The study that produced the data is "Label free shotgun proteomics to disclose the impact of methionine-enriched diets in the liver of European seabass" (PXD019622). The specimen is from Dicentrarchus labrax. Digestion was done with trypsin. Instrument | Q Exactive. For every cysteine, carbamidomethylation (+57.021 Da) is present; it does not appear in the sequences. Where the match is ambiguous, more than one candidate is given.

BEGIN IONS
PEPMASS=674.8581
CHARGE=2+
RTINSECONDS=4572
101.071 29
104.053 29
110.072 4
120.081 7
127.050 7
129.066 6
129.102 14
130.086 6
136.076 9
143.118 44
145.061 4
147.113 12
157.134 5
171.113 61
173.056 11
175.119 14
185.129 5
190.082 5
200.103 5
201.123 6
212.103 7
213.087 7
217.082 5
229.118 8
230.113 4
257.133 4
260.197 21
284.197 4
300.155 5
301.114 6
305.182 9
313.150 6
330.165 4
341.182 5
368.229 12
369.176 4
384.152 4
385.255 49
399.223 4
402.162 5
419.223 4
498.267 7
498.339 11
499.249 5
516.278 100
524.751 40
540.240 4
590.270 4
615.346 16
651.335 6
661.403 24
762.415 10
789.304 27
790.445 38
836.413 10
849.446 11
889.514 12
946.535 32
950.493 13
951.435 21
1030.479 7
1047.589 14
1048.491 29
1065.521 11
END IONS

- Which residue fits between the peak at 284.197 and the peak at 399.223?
  The step is 115.026; aspartate (D) has residue mass 115.027 and matches it.

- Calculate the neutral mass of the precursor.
  Multiplying (m/z − 1.00728) by 2 gives a neutral mass of 1347.702 Da.

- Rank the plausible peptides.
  {"VALDTSFVPNTGK": "99%"}

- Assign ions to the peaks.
  y1+ +K = 147.113, y3+ +TG = 305.182, y4+ +N = 419.223, y5+ +P = 516.278, y6+ +V = 615.346, y7+ +F = 762.415, y8+ +S = 849.446, y9+ +T = 950.493, y10+ +D = 1065.521, b2+ +VA = 171.113, b3+ +L = 284.197, b4+ +D = 399.223, y1-H2O+ = 129.102, y1-NH3+ = 130.086, y5-H2O+ = 498.267, y5-NH3+ = 499.249, y10-NH3+ = 1048.491, y10-NH3++ = 524.751, a2+ = 143.118, int AL-CO = 157.134, int AL = 185.129, int LD-CO = 201.123, int PN = 212.103, int DT = 217.082, int LD = 229.118, int ALD = 300.155, int PNT = 313.150, int LDT = 330.165, imm F = 120.081

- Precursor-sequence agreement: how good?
  The error is -1.3 ppm relative to the theoretical m/z of 674.8590.

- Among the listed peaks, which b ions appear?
  b2, b3 and b4.

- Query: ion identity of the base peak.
  Peak m/z 516.278 -> y5+: the last 5 residues (PNTGK), charge 1+.

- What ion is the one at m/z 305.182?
  For m/z 305.182, the assignment is y3+: the last 3 residues (TGK), charge 1+.